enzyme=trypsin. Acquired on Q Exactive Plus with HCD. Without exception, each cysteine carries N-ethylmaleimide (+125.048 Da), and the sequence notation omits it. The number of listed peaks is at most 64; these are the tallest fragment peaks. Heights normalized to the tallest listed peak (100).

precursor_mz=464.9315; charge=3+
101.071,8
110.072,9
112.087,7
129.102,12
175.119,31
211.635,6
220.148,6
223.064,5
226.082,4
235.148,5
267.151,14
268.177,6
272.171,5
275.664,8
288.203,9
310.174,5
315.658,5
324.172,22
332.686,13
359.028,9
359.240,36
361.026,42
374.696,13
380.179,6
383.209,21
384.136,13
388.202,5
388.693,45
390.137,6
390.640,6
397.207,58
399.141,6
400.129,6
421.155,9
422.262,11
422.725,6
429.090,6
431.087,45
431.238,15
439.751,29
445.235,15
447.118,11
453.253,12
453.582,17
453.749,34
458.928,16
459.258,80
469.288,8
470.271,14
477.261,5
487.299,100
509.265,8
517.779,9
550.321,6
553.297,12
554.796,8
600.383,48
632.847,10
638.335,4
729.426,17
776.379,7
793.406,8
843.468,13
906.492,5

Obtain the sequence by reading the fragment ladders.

Precursor (3+) at m/z 464.9315: neutral mass 1391.773 Da.

For the y series, read from the C-terminus and start from water plus a proton (19.018):
y1 175.119: +156.101 = R
y2 288.203: +113.084 = L/I
y3 359.240: +71.037 = A
y4 487.299: +128.059 = Q
y5 600.383: +113.084 = L/I
y6 729.426: +129.043 = E
y7 843.468: +114.042 = N
From the last y ion to the intact peptide (MH+): 549.31 = an unread stretch

b ions read from the N-terminal end; the starting point is a proton (1.007):
b(n) 422.262: +421.255 = an unread stretch
b(n) 550.321: +128.059 = Q
b(n) 793.406: +243.085 = possibly D + Q, or E + N, or G + W
b(n) 906.492: +113.086 = L/I

That gives [421.255]QNELQALR; these steps do not settle the rest. L = Leu or Ile.

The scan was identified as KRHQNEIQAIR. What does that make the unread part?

421.255 = KRH (calculated 421.255)
The whole peptide comes to 1391.775 Da, against 1391.773 measured.

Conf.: 99%
Peaks accounted for:
y(1) 175.119
y(2) 288.203
y(3) 359.240
y(4) 487.299
y(5) 600.383
y(6) 729.426
y(7) 843.468
y(9) 2+ 554.796
y(10) 2+ 632.847
b(3) 422.262
b(3) 2+ 211.635
b(4) 550.321
b(4) 2+ 275.664
b(5) 2+ 332.686
b(6) 793.406
b(6) 2+ 397.207
b(7) 906.492
b(7) 2+ 453.749
b(8) 2+ 517.779
b(9) 2+ 553.297
y(4)-H2O 469.288
y(4)-NH3 470.271
y(8)-H2O 2+ 477.261
b(2)-NH3 268.177
b(4)-NH3 2+ 267.151
b(5)-NH3 2+ 324.172
b(6)-NH3 776.379
b(6)-H2O 2+ 388.202
b(6)-NH3 2+ 388.693
b(7)-NH3 2+ 445.235
b(8)-NH3 2+ 509.265
parent-H2O 3+ 458.928
parent-NH3 3+ 459.258
Imm-Q 101.071
Imm-H 110.072
Imm-R-NH3 112.087